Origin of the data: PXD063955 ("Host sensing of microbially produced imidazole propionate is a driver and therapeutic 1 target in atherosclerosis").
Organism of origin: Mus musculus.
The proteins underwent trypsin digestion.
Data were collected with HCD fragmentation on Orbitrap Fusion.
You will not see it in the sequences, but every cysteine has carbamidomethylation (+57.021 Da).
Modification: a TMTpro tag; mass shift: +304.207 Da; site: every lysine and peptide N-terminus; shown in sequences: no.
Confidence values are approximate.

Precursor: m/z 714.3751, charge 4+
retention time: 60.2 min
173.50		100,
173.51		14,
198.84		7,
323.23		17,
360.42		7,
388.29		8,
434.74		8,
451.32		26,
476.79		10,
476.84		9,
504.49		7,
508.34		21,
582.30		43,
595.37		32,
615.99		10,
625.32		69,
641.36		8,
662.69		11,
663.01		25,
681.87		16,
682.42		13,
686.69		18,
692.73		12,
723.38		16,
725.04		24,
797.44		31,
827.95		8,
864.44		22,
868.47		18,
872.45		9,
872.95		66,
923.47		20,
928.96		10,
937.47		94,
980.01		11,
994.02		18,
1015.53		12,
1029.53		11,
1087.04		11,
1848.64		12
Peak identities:
451.32 → y1 +K
508.34 → y2 +G
595.37 → y3 +S
797.44 → y5 +N[+0.9840]S
868.47 → y6 +A
434.74 → y6++
723.38 → b9++
872.95 → b12++ +LAD
582.30 → b12+++
937.47 → b13++ +E
625.32 → b13+++
994.02 → b14++ +I
663.01 → b14+++
1029.53 → b15++ +A
686.69 → b15+++
1087.04 → b16++ +N[+0.9840]
725.04 → b16+++
864.44 → b12-NH3++
928.96 → b13-NH3++
Shortlist:
#1 RQAQQERDELADEIAN[+0.9840]SSGK (probable, 90%)
Molecular formula: C105[13C]14H198N32[15N]4O44
Calculated monoisotopic mass: 2853.4714 Da
Error: -0.0 ppm
Intensity explained: 64%
Cleavages seen: 9 of 19
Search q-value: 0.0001
From protein: Myosin-9 (Myh9, Q8VDD5)
Order taken from the database: R1-E9, L10-D12